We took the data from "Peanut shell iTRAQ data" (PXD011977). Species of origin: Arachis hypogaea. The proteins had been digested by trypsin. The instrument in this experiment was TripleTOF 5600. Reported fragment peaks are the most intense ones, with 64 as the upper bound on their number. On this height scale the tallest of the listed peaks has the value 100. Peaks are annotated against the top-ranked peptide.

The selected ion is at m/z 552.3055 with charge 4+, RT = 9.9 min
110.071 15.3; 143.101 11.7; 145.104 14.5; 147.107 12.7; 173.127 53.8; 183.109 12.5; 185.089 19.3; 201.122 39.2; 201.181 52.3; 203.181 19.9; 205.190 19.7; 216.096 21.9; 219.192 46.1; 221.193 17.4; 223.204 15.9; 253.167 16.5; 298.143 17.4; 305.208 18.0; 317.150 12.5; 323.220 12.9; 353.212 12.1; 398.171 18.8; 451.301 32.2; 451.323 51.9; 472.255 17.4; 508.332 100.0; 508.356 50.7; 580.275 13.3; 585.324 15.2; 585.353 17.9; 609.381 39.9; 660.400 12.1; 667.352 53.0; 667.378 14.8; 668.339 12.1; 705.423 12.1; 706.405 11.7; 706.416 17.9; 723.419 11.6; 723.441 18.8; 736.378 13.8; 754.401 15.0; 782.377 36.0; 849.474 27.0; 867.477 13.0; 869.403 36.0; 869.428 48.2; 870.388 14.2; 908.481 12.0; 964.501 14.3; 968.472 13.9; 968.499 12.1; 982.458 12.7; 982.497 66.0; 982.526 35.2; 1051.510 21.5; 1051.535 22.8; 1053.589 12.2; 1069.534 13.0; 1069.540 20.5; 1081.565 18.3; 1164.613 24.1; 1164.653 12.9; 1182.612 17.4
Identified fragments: y1 +K(+304.21) at 451.323, y2 +G at 508.332, y3 +T at 609.381, y4 +N at 723.441, b2 +IS at 201.122, b5 +DIR at 585.324, b8 +PGQ at 867.477, b9 +D at 982.497, b10 +V at 1081.565, b11 +T at 1182.612, y4-18 at 705.423, y4-17 at 706.405, y4-18(2+) at 353.212, y12-17(2+) at 754.401, b2-18 at 183.109, b3-18 at 298.143, b8-18 at 849.474, b9-18 at 964.501, b11-18 at 1164.613, b17-18(2+) at 869.428, a2 at 173.127, internal-TN at 216.096, internal-PGQD at 398.171, internal-SDIR at 472.255
Best candidate: ISDIRPGQDVTVTTNTGK(+304.21) [almost certain, 99%]
Modified residues: an iTRAQ 8-plex tag on K18
Calculated monoisotopic mass: 2205.1908 Da
Explained intensity: 45%
Cleavages seen: 10 of 17
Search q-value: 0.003
Observed mass: 2205.193 Da
Order not fixed by the main ion series: I1-S2, D3-R5, P6-Q8, V12-T14